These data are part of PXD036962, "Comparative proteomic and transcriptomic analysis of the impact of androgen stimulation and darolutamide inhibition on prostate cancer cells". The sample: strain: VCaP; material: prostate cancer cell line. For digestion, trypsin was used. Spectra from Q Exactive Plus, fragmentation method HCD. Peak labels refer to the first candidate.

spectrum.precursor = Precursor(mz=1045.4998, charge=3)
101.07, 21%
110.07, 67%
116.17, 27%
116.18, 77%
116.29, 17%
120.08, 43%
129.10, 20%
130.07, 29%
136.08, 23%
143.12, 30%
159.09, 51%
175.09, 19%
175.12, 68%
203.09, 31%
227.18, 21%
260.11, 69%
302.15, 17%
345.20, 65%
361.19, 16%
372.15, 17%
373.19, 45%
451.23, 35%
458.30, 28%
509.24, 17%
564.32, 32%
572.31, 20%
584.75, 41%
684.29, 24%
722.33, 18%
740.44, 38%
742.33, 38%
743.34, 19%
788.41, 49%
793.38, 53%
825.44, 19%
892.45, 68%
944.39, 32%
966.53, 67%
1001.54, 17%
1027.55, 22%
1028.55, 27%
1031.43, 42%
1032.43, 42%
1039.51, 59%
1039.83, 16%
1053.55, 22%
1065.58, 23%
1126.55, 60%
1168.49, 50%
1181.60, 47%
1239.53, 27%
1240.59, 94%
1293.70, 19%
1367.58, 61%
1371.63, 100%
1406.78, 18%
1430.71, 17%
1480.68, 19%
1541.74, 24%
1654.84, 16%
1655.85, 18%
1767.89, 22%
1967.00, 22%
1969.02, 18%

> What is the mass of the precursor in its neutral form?
Result 3133.478 Da; calc: (m/z − 1.00728) × 3.

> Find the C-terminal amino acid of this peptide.
R, that is, arginine.

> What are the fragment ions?
y1 +R	175.12
y2 +W	361.19
y5 +YSM	742.33
y7 +SD	944.39
y8 +S	1031.43
y9 +H	1168.49
y9(2+)	584.75
y10 +A	1239.53
y12 +GA	1367.58
y12(2+)	684.29
y13 +L	1480.68
y25(2+)	1430.71
b3 +[-17.0265]-QYP	372.15
b6 +LFR	788.41
b9 +PPA	1053.55
b10 +Q	1181.60
b13 +WSS	1541.74
b14 +L	1654.84
b15 +L	1767.89
b18 +GAA	1967.00
p-H2O(3+)	1039.51
p-NH3(3+)	1039.83
int LL	227.18
imm Q	101.07
imm H	110.07
imm F	120.08
imm Y	136.08
imm W	159.09
y8 isotope	1032.43
b14 isotope	1655.85

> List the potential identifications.
[-17.0265]-QYPLFRPPAQWSSLLGAAHSSDYSMWR
Conf.: firm, 99%

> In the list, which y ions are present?
y1, y2, y5, y7, y8, y9, y10, y12, y13 and y25.

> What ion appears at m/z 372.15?
The peak at m/z 372.15 is b3: the first 3 residues (QYP), charge 1+.

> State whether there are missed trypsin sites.
There are none.

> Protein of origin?
Spondin-2 (SPON2, Q9BUD6), residues 59 to 85.